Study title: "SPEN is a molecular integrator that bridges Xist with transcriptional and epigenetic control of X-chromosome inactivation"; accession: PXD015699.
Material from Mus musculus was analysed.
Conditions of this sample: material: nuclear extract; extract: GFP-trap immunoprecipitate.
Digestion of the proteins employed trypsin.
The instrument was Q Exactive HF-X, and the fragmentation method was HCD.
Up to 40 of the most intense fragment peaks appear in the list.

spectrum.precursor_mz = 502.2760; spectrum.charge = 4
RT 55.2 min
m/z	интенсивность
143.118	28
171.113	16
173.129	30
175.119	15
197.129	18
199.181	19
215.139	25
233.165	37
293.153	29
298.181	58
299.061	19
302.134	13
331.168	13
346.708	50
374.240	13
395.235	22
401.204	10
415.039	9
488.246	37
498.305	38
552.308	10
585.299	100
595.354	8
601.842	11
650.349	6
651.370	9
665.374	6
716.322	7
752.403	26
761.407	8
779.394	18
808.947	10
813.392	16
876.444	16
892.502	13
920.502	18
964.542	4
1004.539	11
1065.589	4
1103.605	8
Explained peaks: a2 at 233.165, y4 at 374.240, y11^2 at 552.308, y12^2 at 601.842, y13^2 at 651.370, y15^2 at 752.403, y8 at 761.407, y16^2 at 808.947, y9 at 876.444, y10 at 1004.539, y11 at 1103.605
Peptide call: LFEISDVVVKDSGKDVGAK (confidence 99%)
Modified residues: none | Elemental formula: C89H148N22O30 | Precursor mass error: +0.9 ppm | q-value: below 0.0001 | Taxon: Mus musculus | Measured neutral mass: 2005.075 Da
Likely also present: DIRLPPPMPPSER (3+), giving y1 at 175.119, y4 at 488.246, b4 at 498.305, y5 at 585.299, b5 at 595.354, y7 at 813.392, b8 at 920.502